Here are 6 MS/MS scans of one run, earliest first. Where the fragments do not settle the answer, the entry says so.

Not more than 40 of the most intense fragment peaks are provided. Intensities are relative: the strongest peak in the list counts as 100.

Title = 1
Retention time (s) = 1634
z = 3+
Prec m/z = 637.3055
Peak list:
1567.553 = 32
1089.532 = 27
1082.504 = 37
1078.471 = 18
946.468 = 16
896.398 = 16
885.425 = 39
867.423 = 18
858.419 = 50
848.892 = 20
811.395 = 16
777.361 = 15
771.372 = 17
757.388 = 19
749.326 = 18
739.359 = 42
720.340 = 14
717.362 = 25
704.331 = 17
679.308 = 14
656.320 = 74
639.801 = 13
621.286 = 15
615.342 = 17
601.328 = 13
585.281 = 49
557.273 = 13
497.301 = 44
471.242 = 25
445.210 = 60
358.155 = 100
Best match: GHYLNATAGTCEEM[+15.9949]IKR (prob. 45%); else GHYLNATAGTCEEM[+15.9949]LKR (prob. 45%)
Fragment annotation for the first candidate: b3 = 358.155; b4 = 471.242; b5 = 585.281; b6 = 656.320; y13++ = 720.340; b7-H2O = 739.359; y15++ = 858.419; b9-H2O = 867.423; b9 = 885.425; y9 = 1082.504

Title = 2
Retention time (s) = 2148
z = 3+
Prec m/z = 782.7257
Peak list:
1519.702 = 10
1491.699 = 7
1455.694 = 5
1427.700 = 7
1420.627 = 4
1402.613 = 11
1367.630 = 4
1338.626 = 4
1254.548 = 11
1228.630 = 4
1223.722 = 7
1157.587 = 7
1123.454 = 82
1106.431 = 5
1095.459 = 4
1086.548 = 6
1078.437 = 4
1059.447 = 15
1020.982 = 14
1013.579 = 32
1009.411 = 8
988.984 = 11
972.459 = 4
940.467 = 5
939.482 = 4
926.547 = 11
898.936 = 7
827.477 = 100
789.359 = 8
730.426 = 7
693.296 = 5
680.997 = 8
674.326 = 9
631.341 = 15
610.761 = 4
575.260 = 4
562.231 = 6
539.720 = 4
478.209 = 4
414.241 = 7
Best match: RGM[+15.9949]DVVDM[+31.9898]GNPLSVPVGGATLGR (prob. 90%)
Bond coverage: 10 of 22
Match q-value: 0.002
Organism: Arabidopsis thaliana
Fragment annotation: y9++ = 414.241; b10++ = 562.231; b5 = 575.260; b11++ = 610.761; b6 = 674.326; y8 = 730.426; b7 = 789.359; y9 = 827.477; y10 = 926.547; b9 = 1009.411; y11 = 1013.579; a10 = 1095.459; b10-NH3 = 1106.431; b10 = 1123.454; y13 = 1223.722; b13-H2O = 1402.613; b13 = 1420.627; b14-CH4SO = 1455.694; a14 = 1491.699; b14 = 1519.702

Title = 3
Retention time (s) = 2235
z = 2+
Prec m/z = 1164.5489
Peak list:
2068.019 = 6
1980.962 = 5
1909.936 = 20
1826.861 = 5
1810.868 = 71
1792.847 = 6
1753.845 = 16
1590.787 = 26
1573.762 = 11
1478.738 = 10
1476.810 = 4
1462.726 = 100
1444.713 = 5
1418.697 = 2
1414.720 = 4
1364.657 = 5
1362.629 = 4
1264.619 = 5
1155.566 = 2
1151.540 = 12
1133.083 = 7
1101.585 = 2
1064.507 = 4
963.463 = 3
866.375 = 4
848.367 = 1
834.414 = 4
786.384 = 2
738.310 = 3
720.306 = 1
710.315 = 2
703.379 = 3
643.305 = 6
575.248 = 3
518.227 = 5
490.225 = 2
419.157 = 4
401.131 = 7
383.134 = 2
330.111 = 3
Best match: M[+31.9898]PSAVGYQPTLSTEMGTLQER (prob. 85%)
Bond coverage: 13 of 20
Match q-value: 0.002
Organism: Arabidopsis thaliana
Fragment annotation: b3-H2O = 330.111; b4 = 419.157; b5 = 518.227; b6 = 575.248; y6 = 703.379; a7 = 710.315; b7-H2O = 720.306; b7 = 738.310; y7 = 834.414; b8-H2O = 848.367; b8 = 866.375; y8 = 963.463; y9 = 1064.507; y10 = 1151.540; y11 = 1264.619; y13-H2O = 1444.713; y13 = 1462.726; y14-NH3 = 1573.762; y14 = 1590.787; y15 = 1753.845; y16-H2O = 1792.847; y16 = 1810.868; y17 = 1909.936; y18 = 1980.962; y19 = 2068.019

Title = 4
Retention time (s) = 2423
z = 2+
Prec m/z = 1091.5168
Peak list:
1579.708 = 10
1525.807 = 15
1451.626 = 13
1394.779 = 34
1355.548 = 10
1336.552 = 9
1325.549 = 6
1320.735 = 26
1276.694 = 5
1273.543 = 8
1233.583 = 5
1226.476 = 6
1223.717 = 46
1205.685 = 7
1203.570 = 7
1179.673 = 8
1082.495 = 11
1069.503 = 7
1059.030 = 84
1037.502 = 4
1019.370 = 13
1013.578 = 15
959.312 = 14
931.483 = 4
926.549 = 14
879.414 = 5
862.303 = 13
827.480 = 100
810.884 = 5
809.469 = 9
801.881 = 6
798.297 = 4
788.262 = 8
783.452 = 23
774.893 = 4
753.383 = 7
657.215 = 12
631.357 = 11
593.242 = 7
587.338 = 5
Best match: GM[+15.9949]DVVDMGNPLSVPVGGATLGR and an aluminium ion in place of three protons (+23.958 Da), position not fixed by the fragments (prob. 40%)
Fragment annotation: y7 = 631.357; b6 = 657.215; b7 = 788.262; y9-H2O = 809.469; y9 = 827.480; y10 = 926.549; b9 = 959.312; y11 = 1013.578; prec-H2O++ = 1082.495; y13-H2O = 1205.685; y13 = 1223.717; y14-NH3 = 1320.735; b13 = 1355.548; y15 = 1394.779; y16 = 1525.807

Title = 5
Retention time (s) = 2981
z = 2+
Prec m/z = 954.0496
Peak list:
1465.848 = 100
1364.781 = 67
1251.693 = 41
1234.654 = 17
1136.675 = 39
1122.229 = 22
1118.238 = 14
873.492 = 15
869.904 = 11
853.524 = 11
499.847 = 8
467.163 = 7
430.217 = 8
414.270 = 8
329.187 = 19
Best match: ITNLTLS[+27.9949]PSVIFGYLLK (prob. 40%)
Fragment annotation: b3 = 329.187; y7 = 853.524; y10 = 1136.675; y11-NH3 = 1234.654; y11 = 1251.693; y12 = 1364.781; y13 = 1465.848

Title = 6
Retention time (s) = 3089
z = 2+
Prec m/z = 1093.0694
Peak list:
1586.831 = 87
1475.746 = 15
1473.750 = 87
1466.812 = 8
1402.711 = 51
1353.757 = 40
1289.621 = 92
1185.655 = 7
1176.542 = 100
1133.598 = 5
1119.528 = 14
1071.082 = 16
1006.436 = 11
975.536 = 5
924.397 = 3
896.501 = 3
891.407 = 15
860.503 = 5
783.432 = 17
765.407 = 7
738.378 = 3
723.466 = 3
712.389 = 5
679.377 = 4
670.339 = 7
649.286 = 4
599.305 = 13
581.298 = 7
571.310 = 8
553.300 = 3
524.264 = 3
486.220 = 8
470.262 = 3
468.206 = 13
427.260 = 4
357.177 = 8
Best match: ELQDIIAILGLDELSE[+14.0157]EDR (prob. 30%); else ELQDIIAILGLDELSEE[+14.0157]DR (prob. 30%); else ELQDIIAILGLDELSEED[+14.0157]R (prob. 15%)
Fragment annotation for the first candidate: internal-LQD = 357.177; b4-H2O = 468.206; internal-LQDI = 470.262; b4 = 486.220; a5 = 571.310; b5-H2O = 581.298; b5 = 599.305; y5 = 649.286; b6 = 712.389; b7 = 783.432; y7 = 891.407; y8 = 1006.436; y9 = 1119.528; y10 = 1176.542; y11 = 1289.621; y12 = 1402.711; y13 = 1473.750; y14 = 1586.831

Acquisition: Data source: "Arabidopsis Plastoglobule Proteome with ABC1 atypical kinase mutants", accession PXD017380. Organism of origin: Arabidopsis thaliana. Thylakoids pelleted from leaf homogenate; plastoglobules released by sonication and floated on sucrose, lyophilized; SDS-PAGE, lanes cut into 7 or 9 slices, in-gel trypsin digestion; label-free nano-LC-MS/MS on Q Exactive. Sample conditions: strain: Col-0; time: 2.5 weeks growth; medium: soil, 16 hour photoperiod. Proteolysis: trypsin. The peptides were measured on Q Exactive.